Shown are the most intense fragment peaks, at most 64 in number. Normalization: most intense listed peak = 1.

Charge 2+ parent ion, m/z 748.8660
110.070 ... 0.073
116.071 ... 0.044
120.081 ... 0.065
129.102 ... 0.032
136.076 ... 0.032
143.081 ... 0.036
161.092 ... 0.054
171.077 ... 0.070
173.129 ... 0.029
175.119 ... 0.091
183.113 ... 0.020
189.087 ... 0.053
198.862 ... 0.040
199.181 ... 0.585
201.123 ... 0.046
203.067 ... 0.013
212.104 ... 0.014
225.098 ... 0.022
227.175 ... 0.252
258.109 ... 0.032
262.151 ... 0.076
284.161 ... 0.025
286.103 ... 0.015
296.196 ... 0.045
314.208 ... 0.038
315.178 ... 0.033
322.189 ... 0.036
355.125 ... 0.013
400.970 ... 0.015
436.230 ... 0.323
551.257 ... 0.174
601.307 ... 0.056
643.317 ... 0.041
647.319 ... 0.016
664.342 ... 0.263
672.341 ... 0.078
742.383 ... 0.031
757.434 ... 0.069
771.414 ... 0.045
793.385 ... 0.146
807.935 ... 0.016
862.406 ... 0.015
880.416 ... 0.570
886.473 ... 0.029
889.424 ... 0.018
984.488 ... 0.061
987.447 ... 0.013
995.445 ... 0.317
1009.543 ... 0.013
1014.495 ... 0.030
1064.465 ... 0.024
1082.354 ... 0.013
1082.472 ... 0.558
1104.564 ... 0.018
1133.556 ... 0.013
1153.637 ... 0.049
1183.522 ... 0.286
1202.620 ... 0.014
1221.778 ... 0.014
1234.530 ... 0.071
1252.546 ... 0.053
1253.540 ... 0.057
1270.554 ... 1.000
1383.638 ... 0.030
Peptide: LLSTSDSELDNFR
Assignment confidence: confident, 99%
PTMs: none; Monoisotopic mass: 1495.7155 Da; Explained intensity: 81%; Protein's organism: Schistosoma mansoni; Neutral mass: 1495.717 Da
Fragment assignments:
1270.554	y(11)
199.181	a(2)
880.416	y(7)
1082.472	y(9)
436.230	y(3)
995.445	y(8)
1183.522	y(10)
664.342	y(5)
227.175	b(2)
551.257	y(4)
793.385	y(6)
175.119	y(1)
171.077	internal ST-H2O
120.081	imm(F)
1253.540	y(11)-NH3
161.092	internal ST-CO
189.087	internal ST
1252.546	y(11)-H2O
201.123	internal LS
296.196	b(3)-H2O
314.208	b(3)
322.189	y(2)
1383.638	y(12)
173.129	internal LS-CO
1064.465	y(9)-H2O
183.113	internal LS-H2O
647.319	y(5)-NH3
862.406	y(7)-H2O
203.067	internal SD

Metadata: The specimen is from Schistosoma mansoni. For digestion, trypsin was used.